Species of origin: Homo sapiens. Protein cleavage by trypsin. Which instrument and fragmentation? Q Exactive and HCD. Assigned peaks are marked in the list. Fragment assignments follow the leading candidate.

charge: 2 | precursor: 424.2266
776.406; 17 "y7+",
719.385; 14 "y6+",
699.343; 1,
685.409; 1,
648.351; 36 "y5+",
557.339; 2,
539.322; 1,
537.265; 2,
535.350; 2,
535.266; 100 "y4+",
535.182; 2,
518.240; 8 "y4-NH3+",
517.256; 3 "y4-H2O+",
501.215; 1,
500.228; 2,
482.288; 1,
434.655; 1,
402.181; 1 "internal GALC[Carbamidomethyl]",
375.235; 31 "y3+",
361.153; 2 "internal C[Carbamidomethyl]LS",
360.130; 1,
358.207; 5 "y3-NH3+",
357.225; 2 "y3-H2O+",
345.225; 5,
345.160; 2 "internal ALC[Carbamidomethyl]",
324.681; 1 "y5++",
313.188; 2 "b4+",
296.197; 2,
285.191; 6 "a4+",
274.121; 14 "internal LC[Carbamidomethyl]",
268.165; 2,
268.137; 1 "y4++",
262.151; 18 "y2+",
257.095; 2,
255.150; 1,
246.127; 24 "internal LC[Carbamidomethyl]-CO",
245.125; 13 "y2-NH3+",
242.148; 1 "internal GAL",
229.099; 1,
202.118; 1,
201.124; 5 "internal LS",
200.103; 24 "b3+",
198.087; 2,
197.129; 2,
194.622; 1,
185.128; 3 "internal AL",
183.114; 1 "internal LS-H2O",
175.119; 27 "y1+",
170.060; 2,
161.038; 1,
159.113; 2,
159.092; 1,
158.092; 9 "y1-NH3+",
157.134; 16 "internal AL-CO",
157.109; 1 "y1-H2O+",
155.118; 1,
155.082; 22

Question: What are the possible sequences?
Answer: AGALC[Carbamidomethyl]LSR (confidence 0.99)

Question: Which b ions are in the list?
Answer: b3 and b4.

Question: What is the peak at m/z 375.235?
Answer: m/z 375.235, ion y3+, the last 3 residues (LSR), charge 1+.